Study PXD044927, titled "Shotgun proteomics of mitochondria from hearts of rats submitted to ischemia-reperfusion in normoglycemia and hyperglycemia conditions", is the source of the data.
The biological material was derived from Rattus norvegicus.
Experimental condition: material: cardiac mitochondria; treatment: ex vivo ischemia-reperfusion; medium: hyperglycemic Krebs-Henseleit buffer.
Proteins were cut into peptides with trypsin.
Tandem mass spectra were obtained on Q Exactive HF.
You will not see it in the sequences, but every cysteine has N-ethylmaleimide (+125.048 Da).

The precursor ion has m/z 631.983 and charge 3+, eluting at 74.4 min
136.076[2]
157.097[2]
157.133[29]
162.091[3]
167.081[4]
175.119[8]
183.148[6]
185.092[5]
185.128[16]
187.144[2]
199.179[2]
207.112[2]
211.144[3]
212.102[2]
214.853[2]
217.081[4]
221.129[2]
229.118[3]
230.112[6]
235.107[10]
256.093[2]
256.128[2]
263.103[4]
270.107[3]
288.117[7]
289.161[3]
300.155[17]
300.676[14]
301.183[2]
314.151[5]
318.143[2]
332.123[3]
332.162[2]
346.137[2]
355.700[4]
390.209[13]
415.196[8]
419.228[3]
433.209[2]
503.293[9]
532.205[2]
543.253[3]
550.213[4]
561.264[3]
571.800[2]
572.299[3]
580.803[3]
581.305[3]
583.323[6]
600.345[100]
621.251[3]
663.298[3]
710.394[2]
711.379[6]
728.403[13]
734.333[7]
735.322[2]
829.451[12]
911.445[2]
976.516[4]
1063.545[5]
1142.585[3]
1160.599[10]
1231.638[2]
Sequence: ALDFSEAPSFTQPLTNR, 99%
Modified residues: none
Monoisotopic mass: 1892.9268 Da
Cleavages seen: 13 of 16
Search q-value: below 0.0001
Source protein: Myosin-binding protein C, cardiac-type (Mybpc3, P56741)
Location: 1174-1190
Organism: Rattus norvegicus
Annotated peaks:
mz,ion
600.345,y5
157.133,a2
300.155,b3
185.128,b2
300.676,y5(2+)
390.209,y3
728.403,y6
829.451,y7
235.107,internal-FS
1160.599,y10
503.293,y4
175.119,y1
288.117,internal-SEA
734.333,b7
183.148,internal-PL-CO
230.112,internal-TQ
711.379,y6-NH3
583.323,y5-NH3
314.151,internal-PSF-H2O
185.092,internal-PS
1063.545,y9
217.081,internal-SE
167.081,internal-PS-H2O
263.103,internal-DF
355.700,y6-H2O(2+)
976.516,y8
211.144,internal-PL
270.107,internal-SEA-H2O
229.118,internal-LD
289.161,y2
663.298,b6
1142.585,y10-H2O
561.264,internal-PSFTQ
581.305,y10(2+) 13C
580.803,y10(2+)
572.299,y10-H2O(2+) 13C
157.097,internal-PS-CO
571.800,y10-H2O(2+)
332.162,internal-PSF
433.209,internal-PSFT
207.112,internal-FS-CO
212.102,internal-TQ-H2O
1231.638,y11
710.394,y6-H2O
256.128,internal-APS